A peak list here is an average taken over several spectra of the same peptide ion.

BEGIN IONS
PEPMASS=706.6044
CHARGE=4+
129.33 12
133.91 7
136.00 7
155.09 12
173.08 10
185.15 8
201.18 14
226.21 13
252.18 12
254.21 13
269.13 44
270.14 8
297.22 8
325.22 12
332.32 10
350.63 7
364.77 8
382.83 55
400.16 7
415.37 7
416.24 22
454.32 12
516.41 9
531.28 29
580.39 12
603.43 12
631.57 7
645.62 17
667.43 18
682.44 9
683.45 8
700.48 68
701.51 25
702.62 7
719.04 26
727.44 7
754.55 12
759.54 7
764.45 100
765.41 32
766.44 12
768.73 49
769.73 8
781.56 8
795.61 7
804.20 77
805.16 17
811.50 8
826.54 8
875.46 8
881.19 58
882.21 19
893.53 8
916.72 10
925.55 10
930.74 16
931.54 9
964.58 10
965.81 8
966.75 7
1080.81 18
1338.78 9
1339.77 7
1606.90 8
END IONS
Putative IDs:
- MHFDPVVVLNHFVAPGVAEPSTM(+15.99)GGAK - confident, 99%
Molecular formula: C127H195N33O36S2 | Intensity explained: 59% | Bond coverage: 16 of 26 | Source protein: Small ribosomal subunit protein uS3m (RPS3, P27928) | Position in protein: 248-274 | Species: Zea mays | Residues the ladder does not order: M1-H2, P5-V6, L9-H11, P15-G16, A18-E19, T22-M23, G24-K27
Matched peaks:
- y4, 332.32
- y6, 580.39
- y7, 667.43
- y8, 764.45
- y8^2+, 382.83
- y10, 964.58
- b2, 269.13
- b3, 416.24
- b4, 531.28
- b6, 727.44
- b7, 826.54
- b8, 925.55
- b11^2+, 645.62
- b12^2+, 719.04
- b13^2+, 768.73
- b14, 1606.90
- b14^2+, 804.20
- b16^2+, 881.19
- b17^2+, 930.74
- y2-NH3, 201.18
- y9-H2O, 875.46
- b2-NH3, 252.18
- y9 or y18^2+, 893.53
- y8 isotope, 765.41

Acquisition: The sample material stems from Zea mays. Fragmentation mode: HCD. Fragment tolerance: 0.5 m/z.